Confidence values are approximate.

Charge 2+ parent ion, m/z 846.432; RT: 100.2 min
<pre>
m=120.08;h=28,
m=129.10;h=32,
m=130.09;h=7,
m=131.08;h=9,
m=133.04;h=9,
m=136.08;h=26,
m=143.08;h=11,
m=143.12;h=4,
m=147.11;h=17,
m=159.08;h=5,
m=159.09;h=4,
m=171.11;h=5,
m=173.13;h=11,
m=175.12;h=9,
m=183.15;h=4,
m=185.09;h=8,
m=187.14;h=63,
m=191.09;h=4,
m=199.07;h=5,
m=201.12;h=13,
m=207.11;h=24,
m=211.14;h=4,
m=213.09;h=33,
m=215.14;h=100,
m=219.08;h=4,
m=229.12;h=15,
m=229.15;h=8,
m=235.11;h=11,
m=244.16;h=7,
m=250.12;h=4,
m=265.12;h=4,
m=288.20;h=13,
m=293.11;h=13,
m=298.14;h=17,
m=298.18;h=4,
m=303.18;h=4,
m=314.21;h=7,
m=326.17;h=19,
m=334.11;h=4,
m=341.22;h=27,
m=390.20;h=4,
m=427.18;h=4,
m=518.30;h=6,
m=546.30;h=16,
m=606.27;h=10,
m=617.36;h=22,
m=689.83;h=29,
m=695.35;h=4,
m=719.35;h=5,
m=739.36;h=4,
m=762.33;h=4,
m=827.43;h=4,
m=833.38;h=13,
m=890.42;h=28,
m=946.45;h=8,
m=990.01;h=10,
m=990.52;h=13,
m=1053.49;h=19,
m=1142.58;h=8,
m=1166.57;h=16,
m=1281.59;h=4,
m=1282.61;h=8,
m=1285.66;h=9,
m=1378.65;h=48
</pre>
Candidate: TLVPDLYGNLTNEDK 99%
Modifications: none; Formula: C74H118N18O27; Matched intensity: 56%; Cleavages seen: 9 of 14; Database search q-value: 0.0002; Protein's organism: Nematostella vectensis
Peak assignments:
147.11 → y1+
606.27 → y5+
719.35 → y6+
890.42 → y8+
1053.49 → y9+
1166.57 → y10+
1281.59 → y11+
1378.65 → y12+
689.83 → y12++
739.36 → y13++
215.14 → b2+
314.21 → b3+
129.10 → y1-H2O+
130.09 → y1-NH3+
187.14 → a2+
185.09 → internal PD-CO
201.12 → internal DL-CO
213.09 → internal PD
229.12 → internal DL
326.17 → internal PDL
136.08 → Y immonium

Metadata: Derived from Nematostella vectensis. Proteins were cut into peptides with trypsin. Run on Q Exactive, fragmented with HCD.